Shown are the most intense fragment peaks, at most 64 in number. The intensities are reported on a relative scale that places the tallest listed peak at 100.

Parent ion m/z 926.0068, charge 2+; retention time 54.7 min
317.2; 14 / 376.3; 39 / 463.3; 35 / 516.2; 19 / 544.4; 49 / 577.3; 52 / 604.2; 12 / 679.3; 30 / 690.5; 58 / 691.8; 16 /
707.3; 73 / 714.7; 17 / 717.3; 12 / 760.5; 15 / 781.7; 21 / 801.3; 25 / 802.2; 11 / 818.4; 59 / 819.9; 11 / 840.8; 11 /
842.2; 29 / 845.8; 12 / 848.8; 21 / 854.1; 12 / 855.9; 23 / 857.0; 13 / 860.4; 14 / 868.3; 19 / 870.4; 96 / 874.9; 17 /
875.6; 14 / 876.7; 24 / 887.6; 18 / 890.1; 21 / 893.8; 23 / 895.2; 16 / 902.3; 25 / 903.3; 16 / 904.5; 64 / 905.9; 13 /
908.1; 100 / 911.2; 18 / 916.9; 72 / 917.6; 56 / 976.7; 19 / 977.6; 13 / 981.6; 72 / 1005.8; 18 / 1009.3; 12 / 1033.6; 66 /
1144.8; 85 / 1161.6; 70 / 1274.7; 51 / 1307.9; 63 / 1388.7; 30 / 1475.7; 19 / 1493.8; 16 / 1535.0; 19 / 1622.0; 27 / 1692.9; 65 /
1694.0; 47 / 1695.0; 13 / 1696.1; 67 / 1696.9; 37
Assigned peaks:
376.3 y_1 +K[+229.1629]
463.3 y_2 +S
577.3 y_3 +N
690.5 y_4 +L
818.4 y_5 +Q
981.6 y_6 +Y
1144.8 y_7 +Y
1307.9 y_8 +Y
1535.0 y_10 +GK[+42.0106]
317.2 b_1 +[+229.1629]-S
544.4 b_3 +GK[+42.0106]
707.3 b_4 +Y
870.4 b_5 +Y
1033.6 b_6 +Y
1161.6 b_7 +Q
1274.7 b_8 +L
1388.7 b_9 +N
1475.7 b_10 +S
516.2 a_3
679.3 a_4
916.9 p-H2O(2+)
Sequences that fit: {"[+229.1629]-SGK[+42.0106]YYYQLNSK[+229.1629]": "confident"}
Modifications: a TMT 6/10/11-plex tag on the N-terminus, acetylation on K3 and a TMT 6/10/11-plex tag on K11
Chemical formula: C80[13C]8H133N17[15N]2O24
Monoisotopic mass: 1849.9980 Da
Bonds covered: 9 of 10
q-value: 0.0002
Protein: E3 SUMO-protein ligase CBX4 (CBX4, O00257)
Position in protein: 147-157
Taxon: Homo sapiens

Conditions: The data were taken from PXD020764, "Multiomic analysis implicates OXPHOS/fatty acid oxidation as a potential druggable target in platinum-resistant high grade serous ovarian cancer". Origin (species): Homo sapiens. Experimental condition: material: cells; health: high grade serous ovarian cancer; extract: acetyl-lysine peptide enrichment (acetylome); multiplexed conditions: cell line pairs (platinum-sensitive and resistant), carboplatin 8 h, 24 h or vehicle, plus bridge channel. Proteolysis was carried out with trypsin. Instrument = Orbitrap Fusion; fragmentation = CID. Fragment m/z values are accurate only to about 0.5.